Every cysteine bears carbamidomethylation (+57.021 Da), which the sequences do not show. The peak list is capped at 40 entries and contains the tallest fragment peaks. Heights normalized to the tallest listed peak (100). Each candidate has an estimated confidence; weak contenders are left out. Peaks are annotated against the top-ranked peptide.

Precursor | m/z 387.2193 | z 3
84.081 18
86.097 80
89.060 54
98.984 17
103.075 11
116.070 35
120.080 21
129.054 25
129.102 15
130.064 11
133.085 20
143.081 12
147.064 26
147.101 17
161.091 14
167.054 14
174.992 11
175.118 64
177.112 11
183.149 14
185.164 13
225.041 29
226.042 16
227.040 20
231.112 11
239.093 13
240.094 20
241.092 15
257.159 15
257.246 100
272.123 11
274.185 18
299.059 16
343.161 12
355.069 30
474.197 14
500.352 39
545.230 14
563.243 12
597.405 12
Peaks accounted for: imm. L/I (86.097), y(1) (175.118), y(4) (500.352), imm. F (120.080), y(2) (274.185), y(2)-NH3 (257.159), b(4)-H2O (474.197), b(5)-H2O (545.230), y(5) (597.405), b(5) (563.243)
Putative peptide: QFTDAPILVR - 90%
Modifications: none | Intensity explained: 31% | Bond coverage: 4 of 9 | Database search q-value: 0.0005 | From protein: Putative Nitrite oxidoreductase, alpha subunit (NITMOv2_4538, A0A0K2GJY5) | Location: 380-389 | Protein's organism: Nitrospira moscoviensis | Measured neutral mass: 1158.636 Da | Order taken from the database: Q1-A5

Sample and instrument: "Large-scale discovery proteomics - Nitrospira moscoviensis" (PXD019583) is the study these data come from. The analysed material came from Nitrospira moscoviensis. Digested with trypsin. The experiment used Q Exactive as its mass spectrometer.